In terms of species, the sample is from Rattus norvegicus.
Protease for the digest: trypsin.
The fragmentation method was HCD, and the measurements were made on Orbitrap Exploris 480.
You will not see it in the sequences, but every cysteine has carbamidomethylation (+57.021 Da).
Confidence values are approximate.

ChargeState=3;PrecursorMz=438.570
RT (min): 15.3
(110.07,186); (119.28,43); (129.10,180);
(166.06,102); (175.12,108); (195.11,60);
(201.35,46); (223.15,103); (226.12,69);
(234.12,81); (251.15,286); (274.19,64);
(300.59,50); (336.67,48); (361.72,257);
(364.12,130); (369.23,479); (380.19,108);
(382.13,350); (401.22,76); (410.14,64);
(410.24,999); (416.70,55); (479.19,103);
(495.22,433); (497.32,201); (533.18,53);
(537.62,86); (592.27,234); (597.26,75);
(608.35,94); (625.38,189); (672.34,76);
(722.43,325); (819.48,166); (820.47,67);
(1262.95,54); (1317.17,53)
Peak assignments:
mz,ion
175.12,y1 +R
369.23,y3 +PP
497.32,y4 +K
625.38,y5 +Q
722.43,y6 +P
361.72,y6++
819.48,y7 +P
410.24,y7++
251.15,b2 +LH
380.19,b3 +E
495.22,b4 +D
592.27,b5 +P
608.35,y5-NH3
223.15,a2
195.11,internal-PP
226.12,internal-PQ
364.12,internal-HED-H2O
382.13,internal-HED
479.19,internal-HEDP
110.07,Imm-H
Call: LHEDPPQKPPR (confidence 99%)
Formula: C58H92N18O17; Explained intensity: 79%; Backbone bonds with an ion: 8 of 10; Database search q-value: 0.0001; Observed mass: 1312.688 Da; Order not fixed by the main ion series: L1-H2